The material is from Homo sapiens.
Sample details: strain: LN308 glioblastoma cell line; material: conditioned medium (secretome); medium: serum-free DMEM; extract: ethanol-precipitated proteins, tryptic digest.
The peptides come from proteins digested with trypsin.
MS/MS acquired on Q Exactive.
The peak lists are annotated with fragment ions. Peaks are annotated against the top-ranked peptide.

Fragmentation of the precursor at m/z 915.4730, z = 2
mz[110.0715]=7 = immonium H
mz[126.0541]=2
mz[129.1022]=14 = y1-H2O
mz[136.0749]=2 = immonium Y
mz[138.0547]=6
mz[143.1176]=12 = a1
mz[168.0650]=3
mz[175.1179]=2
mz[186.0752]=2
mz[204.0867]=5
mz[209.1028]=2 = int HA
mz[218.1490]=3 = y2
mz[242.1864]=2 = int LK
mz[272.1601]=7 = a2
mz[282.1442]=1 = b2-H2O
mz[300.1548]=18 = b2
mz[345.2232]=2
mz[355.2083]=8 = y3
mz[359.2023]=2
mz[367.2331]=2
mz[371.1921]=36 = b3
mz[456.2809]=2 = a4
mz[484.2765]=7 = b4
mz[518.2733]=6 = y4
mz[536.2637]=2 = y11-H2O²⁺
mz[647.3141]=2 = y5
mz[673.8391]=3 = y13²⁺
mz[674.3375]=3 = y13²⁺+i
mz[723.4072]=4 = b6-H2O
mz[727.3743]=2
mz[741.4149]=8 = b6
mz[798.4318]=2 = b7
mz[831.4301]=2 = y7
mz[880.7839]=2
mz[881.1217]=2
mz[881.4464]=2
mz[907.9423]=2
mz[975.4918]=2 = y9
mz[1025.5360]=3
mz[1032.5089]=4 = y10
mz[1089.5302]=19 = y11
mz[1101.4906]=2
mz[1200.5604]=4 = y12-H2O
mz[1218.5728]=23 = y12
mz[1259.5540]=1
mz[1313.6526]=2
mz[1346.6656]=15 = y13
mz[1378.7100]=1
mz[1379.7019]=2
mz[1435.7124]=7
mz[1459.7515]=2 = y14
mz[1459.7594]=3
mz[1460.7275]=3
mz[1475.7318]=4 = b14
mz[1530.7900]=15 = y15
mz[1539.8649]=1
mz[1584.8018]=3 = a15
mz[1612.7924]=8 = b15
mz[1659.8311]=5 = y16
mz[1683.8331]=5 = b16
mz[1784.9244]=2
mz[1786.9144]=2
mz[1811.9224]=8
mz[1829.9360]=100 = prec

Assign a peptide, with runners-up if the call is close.
  [Carbamidomethyl]-LEALKEGGGSLAEYHAK (85%)

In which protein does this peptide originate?
Apolipoprotein A-I (APOA1, P15497, Bos taurus), residues 201 to 217.

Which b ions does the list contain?
b2, b3, b4, b6, b7, b14, b15 and b16.